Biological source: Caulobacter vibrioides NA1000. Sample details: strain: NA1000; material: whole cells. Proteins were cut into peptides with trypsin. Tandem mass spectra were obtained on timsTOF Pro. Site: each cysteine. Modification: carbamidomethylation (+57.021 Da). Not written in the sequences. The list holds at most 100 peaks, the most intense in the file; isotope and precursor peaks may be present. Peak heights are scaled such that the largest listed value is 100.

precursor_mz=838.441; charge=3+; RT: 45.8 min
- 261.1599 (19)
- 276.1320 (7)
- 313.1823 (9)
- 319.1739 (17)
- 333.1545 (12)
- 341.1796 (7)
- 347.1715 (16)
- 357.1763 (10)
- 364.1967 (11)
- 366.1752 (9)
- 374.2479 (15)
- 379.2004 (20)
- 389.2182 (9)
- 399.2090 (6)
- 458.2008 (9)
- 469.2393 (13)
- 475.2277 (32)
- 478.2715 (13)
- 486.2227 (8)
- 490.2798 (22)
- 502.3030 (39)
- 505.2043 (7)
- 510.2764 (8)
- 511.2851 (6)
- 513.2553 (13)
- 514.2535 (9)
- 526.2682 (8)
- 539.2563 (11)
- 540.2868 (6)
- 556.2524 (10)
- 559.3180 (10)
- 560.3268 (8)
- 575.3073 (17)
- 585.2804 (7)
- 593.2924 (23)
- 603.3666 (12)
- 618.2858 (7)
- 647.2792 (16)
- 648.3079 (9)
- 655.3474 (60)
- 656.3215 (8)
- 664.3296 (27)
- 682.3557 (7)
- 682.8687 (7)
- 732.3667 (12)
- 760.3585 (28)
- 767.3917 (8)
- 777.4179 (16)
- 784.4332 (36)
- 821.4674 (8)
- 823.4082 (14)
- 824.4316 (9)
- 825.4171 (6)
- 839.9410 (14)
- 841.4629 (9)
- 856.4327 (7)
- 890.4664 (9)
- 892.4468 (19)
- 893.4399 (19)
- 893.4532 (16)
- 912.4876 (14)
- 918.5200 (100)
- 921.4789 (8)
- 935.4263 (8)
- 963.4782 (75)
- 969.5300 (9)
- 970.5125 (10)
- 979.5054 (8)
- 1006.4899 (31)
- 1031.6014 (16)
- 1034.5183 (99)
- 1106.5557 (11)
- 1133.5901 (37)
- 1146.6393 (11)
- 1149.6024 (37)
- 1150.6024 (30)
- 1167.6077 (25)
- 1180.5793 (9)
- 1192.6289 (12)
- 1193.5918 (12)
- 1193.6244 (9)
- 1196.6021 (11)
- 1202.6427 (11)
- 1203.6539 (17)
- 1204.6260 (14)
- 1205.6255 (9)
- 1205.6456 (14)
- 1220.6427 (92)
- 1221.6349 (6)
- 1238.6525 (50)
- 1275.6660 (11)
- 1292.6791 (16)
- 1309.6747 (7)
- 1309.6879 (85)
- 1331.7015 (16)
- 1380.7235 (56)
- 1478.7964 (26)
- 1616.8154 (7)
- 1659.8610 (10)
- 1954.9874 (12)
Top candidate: IFLQGPGAGAGPTAAAVAADIADVMTK
Posterior probability: 0.99
PTMs: none
Formula: C111H181N29O35S
Theoretical neutral mass: 2512.2996 Da
Cleavages seen: 20 of 26
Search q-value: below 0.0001
Source protein: Homoserine dehydrogenase (CCNA_01447, A0A0H3C7Y3)
Protein positions: 295-321
Taxon: Caulobacter vibrioides
Measured neutral mass: 2512.301 Da
Residues the ladder does not order: I1-F2, P6-A8, P12-T13, M25-K27
Ions assigned:
261.1599,b(2)
341.1796,internal PTAA
357.1763,internal VAAD
374.2479,b(3)
379.2004,y(3)
389.2182,y(7)(2+)
478.2715,y(4)
502.3030,b(4)
511.2851,internal PTAAAV
559.3180,b(5)
593.2924,y(5)
664.3296,y(6)
777.4179,y(7)
784.4332,b(8)
824.4316,b(9)-17
841.4629,b(9)
856.4327,y(19)-18(2+)
892.4468,y(8)
893.4532,y(8) isotope
912.4876,b(10)
963.4782,y(9)
969.5300,b(11)
1006.4899,y(23)(2+)
1034.5183,y(10)
1133.5901,y(11)
1149.6024,b(13)-18
1150.6024,b(13)-18 isotope
1167.6077,b(13)
1204.6260,y(12)
1205.6255,y(12) isotope
1220.6427,b(14)-18
1238.6525,b(14)
1275.6660,y(13)
1292.6791,b(15)-17
1309.6879,b(15)
1380.7235,b(16)
1954.9874,y(22)